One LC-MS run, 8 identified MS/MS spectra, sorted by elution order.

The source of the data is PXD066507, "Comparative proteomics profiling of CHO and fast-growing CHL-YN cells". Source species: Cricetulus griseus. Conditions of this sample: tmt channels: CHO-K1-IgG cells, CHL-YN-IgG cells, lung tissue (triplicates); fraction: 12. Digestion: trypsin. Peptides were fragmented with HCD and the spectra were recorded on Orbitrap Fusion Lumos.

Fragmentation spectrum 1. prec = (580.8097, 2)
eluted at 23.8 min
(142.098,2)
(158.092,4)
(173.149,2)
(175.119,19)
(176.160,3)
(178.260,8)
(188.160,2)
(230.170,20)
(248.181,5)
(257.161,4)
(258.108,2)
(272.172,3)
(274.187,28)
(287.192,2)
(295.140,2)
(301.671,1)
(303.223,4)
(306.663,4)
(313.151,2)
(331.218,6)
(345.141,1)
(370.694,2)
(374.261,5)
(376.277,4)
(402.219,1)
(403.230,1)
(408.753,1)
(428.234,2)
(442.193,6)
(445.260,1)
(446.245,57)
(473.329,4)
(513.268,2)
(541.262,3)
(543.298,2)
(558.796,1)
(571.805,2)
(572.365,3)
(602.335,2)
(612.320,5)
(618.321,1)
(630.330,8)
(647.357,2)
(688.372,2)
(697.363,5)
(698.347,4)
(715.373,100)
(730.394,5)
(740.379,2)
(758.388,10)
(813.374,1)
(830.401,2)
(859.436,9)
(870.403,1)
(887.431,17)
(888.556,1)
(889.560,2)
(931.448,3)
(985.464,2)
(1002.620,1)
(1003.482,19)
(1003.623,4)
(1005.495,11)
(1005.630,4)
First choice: [TMT6plex]-TDPSQEVR 99%
Fragment annotation: y6 = 715.373; b2 = 446.245; y2 = 274.187; tag ion = 230.170; y1 = 175.119; b6 = 887.431; b5 = 758.388; a6 = 859.436; b4 = 630.330; b1 = 331.218; internal-PSQE = 442.193; b4-18 = 612.320; y6-18 = 697.363; a5 = 730.394; y6-17 = 698.347; y1-17 = 158.092; y2-17 = 257.161; a1 = 303.223; internal-PSQEV = 541.262; b3 = 543.298; internal-PSQ = 313.151; y7 = 830.401; precursor-18^2+ = 571.805; internal-PSQ-18 = 295.140; a4 = 602.335; b2-18 = 428.234; b5-18 = 740.379; internal-QE = 258.108; b6-17 = 870.403; y5 = 618.321; y7-17 = 813.374; internal-SQE = 345.141; y3 = 403.230

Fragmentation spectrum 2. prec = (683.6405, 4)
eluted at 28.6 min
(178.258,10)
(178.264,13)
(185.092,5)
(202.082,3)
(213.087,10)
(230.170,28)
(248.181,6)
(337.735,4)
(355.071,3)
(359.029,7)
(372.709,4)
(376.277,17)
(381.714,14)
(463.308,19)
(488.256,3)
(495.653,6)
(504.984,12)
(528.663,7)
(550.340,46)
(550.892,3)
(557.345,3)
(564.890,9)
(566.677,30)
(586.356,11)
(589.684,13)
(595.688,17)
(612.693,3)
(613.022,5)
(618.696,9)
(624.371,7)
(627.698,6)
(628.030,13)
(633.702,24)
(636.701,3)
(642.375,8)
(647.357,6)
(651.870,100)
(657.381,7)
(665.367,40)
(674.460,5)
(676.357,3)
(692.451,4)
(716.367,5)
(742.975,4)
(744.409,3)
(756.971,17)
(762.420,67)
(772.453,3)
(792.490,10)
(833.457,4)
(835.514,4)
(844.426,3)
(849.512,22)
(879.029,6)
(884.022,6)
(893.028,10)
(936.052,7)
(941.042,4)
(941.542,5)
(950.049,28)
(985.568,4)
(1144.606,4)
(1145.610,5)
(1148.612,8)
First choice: [TMT6plex]-SK[TMT6plex]PK[TMT6plex]PASEANSNAPDSSK[TMT6plex] 99%
Fragment annotation: y5 = 762.420; y3 = 550.340; y4 = 665.367; b10^3+ = 566.677; b12^2+ = 950.049; tag ion = 230.170; b12^3+ = 633.702; b10^2+ = 849.512; y2 = 463.308; b11^3+ = 595.688; b8^2+ = 756.971; y1 = 376.277; y5^2+ = 381.714; b8^3+ = 504.984; b9^2+ = 792.490; b11^2+ = 893.028; internal-PD = 213.087; b4^2+ = 564.890; b9^3+ = 528.663; b13^3+ = 657.381; y4-18 = 647.357; b11-18^2+ = 884.022; internal-PD-28 = 185.092; b2 = 674.460; b12-17^2+ = 941.542; y5-18^2+ = 372.709; b7^2+ = 692.451; b13^2+ = 985.568; b2^2+ = 337.735; y6 = 833.457; b12-18^2+ = 941.042; y5-18 = 744.409; internal-NS = 202.082

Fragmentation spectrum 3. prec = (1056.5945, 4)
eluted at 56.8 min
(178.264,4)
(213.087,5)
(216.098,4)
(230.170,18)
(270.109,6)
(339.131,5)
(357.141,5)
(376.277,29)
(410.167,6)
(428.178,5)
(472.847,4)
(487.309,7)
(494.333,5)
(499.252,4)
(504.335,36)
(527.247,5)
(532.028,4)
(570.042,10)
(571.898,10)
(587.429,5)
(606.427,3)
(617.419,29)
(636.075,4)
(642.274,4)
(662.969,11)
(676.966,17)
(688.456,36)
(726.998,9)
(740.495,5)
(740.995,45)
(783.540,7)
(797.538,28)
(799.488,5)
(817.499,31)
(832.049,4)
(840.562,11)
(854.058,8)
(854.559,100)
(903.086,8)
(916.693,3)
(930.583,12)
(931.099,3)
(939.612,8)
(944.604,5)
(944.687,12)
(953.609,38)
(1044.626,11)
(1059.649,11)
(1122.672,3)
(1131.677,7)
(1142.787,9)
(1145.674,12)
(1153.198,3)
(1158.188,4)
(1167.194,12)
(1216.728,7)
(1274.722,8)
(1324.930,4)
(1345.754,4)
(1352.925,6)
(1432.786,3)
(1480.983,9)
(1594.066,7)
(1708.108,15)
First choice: [TMT6plex]-K[TMT6plex]K[TMT6plex]PTPIQLNPTPDGSAVNGTSSAETNLEALQK[TMT6plex] 99%
Fragment annotation: b9^2+ = 854.559; b7^2+ = 740.995; b11^2+ = 953.609; y2 = 504.335; y4 = 688.456; y5 = 817.499; y1 = 376.277; y3 = 617.419; b8^2+ = 797.538; tag ion = 230.170; b6^2+ = 676.966; b9 = 1708.108; y8 = 1145.674; y6 = 930.583; b2 = 944.687; b16^2+ = 1167.194; y7 = 1044.626; b13^2+ = 1059.649; b9^3+ = 570.042; b4^2+ = 571.898; b7 = 1480.983; b4 = 1142.787; y9 = 1274.722; b10^2+ = 903.086; y2-17 = 487.309; b15^2+ = 1131.677; b17^2+ = 1216.728; b8 = 1594.066; b6 = 1352.925; internal-PDG = 270.109; b7^3+ = 494.333; b1 = 587.429; internal-PDGS = 357.141; y5-18 = 799.488; internal-PDGSA = 428.178; b11-18^2+ = 944.604; internal-PDGSAV = 527.247; internal-PD = 213.087; b16-18^2+ = 1158.188; y10 = 1345.754; b2^2+ = 472.847; b8^3+ = 532.028; b11^3+ = 636.075; a6 = 1324.930; internal-TN = 216.098; y11 = 1432.786; b15-18^2+ = 1122.672; a2 = 916.693

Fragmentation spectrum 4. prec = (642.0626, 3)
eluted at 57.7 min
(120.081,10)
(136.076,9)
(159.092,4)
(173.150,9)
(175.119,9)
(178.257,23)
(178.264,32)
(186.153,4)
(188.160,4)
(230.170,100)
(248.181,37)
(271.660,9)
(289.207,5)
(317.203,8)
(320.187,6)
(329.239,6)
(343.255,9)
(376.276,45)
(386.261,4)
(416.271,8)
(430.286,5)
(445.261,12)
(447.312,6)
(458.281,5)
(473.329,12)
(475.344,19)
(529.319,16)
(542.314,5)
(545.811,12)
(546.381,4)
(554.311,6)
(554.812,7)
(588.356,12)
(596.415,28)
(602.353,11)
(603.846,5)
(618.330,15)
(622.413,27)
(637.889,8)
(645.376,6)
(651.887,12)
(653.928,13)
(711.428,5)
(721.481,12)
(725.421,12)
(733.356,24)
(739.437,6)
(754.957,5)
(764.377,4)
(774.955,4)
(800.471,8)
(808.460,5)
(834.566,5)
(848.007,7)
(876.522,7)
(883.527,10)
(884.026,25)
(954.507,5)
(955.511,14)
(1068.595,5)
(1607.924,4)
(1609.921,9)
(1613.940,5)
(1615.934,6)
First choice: [TMT6plex]-SVSDDK[TMT6plex]LVFVK[TMT6plex] 99%
Fragment annotation: tag ion = 230.170; y1 = 376.276; y6^2+ = 596.415; y3 = 622.413; b5 = 733.356; y2 = 475.344; b4 = 618.330; y7^2+ = 653.928; y4 = 721.481; b9^2+ = 725.421; b6^2+ = 545.811; b8^2+ = 651.887; b7^2+ = 602.353; imm F = 120.081; b1 = 317.203; b2 = 416.271; y5 = 834.566; y9^2+ = 754.957; a1 = 289.207; b10^2+ = 774.955

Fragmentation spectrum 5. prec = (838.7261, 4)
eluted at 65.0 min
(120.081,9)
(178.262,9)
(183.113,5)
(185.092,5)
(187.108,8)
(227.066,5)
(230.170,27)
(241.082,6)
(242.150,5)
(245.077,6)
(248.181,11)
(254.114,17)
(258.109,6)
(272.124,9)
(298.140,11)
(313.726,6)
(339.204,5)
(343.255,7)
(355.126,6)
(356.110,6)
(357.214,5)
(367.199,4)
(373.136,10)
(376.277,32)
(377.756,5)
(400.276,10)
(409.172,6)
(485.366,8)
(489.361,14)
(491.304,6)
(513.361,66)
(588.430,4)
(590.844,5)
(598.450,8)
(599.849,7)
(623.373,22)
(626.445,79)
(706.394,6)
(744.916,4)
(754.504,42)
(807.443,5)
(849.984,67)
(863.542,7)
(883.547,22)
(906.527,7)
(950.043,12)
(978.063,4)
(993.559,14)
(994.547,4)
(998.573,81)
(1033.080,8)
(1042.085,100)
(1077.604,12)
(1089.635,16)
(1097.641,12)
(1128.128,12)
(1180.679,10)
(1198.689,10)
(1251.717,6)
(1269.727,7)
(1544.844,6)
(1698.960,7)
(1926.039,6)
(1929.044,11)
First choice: [TMT6plex]-LGLIQEDVTAPSSLPIQDRPESSTVLK[TMT6plex] 99%
Fragment annotation: y17^2+ = 1042.085; b7 = 998.573; b4 = 626.445; y13^2+ = 849.984; b3 = 513.361; b5 = 754.504; y1 = 376.277; tag ion = 230.170; b6 = 883.547; y9^2+ = 623.373; internal-PSS-18 = 254.114; y8 = 1089.635; y16^2+ = 993.559; y2 = 489.361; y15^2+ = 950.043; b8 = 1097.641; y18^2+ = 1077.604; y19^2+ = 1128.128; internal-QED = 373.136; b2 = 400.276; b9 = 1198.689; b9-18 = 1180.679; internal-PSS = 272.124; y17-18^2+ = 1033.080; a3 = 485.366; a4 = 598.450; b10 = 1269.727; b1 = 343.255; y13 = 1698.960; y14^2+ = 906.527; y6 = 863.542; internal-ED = 245.077; internal-QE = 258.109; b10-18 = 1251.717; internal-QED-18 = 355.126; internal-PS = 185.092; internal-PIQ = 339.204; internal-ED-18 = 227.066; internal-IQ = 242.150; y3 = 588.430; y11^2+ = 744.916

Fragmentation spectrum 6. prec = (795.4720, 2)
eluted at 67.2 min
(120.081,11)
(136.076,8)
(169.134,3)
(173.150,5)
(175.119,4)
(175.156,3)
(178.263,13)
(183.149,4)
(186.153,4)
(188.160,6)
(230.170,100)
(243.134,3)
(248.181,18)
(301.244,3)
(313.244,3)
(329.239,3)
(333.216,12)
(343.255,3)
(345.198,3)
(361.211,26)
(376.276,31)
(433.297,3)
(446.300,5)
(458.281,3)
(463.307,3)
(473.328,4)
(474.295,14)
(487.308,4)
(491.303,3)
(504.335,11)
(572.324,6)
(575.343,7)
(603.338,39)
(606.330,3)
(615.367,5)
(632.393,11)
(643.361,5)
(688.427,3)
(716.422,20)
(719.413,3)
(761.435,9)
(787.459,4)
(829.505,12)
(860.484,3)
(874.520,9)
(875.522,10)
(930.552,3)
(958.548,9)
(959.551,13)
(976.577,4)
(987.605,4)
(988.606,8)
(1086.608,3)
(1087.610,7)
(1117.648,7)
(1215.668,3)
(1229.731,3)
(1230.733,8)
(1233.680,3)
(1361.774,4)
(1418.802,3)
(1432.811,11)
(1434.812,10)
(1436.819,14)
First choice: [TMT6plex]-MLEILEQQK[TMT6plex] 99%
Fragment annotation: tag ion = 230.170; b3 = 603.338; y1 = 376.276; b1 = 361.211; b4 = 716.422; b2 = 474.295; a1 = 333.216; b5 = 829.505; y3 = 632.393; y2 = 504.335; y4 = 761.435; y5 = 874.520; b6 = 958.548; a3 = 575.343; y8^2+ = 615.367; a2 = 446.300; y2-17 = 487.308; y6 = 987.605; internal-LE = 243.134; b7 = 1086.608; a4 = 688.427; a6 = 930.552; y8 = 1229.731

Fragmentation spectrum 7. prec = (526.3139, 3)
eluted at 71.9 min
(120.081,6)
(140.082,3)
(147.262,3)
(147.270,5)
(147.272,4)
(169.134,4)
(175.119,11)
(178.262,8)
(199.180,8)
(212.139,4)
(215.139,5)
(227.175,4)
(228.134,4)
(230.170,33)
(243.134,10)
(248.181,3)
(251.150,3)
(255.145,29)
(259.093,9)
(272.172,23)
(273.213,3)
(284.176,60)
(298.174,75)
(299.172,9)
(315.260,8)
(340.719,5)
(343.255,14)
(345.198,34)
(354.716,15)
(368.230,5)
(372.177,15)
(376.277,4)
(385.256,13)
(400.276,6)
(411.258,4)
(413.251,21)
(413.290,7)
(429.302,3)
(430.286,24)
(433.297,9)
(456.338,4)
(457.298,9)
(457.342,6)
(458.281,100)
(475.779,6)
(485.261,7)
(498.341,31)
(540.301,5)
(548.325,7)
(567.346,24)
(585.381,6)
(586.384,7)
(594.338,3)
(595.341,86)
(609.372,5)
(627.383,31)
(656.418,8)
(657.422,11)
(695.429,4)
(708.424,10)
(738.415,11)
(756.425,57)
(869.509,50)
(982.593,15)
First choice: [TMT6plex]-DLHLLEEIIPR 99%
Fragment annotation: b2 = 458.281; b3 = 595.341; b3^2+ = 298.174; y6 = 756.425; y7 = 869.509; b1 = 345.198; tag ion = 230.170; y5 = 627.383; y4 = 498.341; y2-17 = 255.145; a2 = 430.286; a3 = 567.346; y2 = 272.172; internal-LEE = 372.177; b4^2+ = 354.716; y8 = 982.593; y3 = 385.256; y6-18 = 738.415; y1 = 175.119; internal-LE = 243.134; b4 = 708.424; internal-EE = 259.093; internal-LL-28 = 199.180; internal-LLEE = 485.261; b6^2+ = 475.779; internal-LE-28 = 215.139; y3-17 = 368.230; y5-18 = 609.372; b7^2+ = 540.301; b5^2+ = 411.258; internal-LL = 227.175; internal-LH = 251.150

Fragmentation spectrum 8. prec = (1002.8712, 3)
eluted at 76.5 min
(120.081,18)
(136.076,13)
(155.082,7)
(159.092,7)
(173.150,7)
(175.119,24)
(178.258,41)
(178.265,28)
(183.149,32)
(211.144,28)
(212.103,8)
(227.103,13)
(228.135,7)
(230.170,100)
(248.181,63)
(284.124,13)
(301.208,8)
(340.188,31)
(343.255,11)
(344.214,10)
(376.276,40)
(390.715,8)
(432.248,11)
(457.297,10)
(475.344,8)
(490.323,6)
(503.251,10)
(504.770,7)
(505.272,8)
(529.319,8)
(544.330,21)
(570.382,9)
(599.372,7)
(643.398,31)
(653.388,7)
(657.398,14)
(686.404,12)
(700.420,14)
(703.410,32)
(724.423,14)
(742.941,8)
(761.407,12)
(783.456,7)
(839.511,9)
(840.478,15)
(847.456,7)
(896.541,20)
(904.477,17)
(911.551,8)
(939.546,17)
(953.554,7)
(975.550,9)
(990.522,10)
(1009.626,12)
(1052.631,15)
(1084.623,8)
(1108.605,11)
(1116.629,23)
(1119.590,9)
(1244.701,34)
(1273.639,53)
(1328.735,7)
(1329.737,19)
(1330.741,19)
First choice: [TMT6plex]-QLQSPLIVQLC[Carbamidomethyl]DQWDNPALVANVR 85%
Fragment annotation: tag ion = 230.170; y1 = 175.119; b6 = 896.541; b7 = 1009.626; b4 = 686.404; y8 = 839.511; b5 = 783.456; b3 = 599.372; y9 = 953.554; imm W = 159.092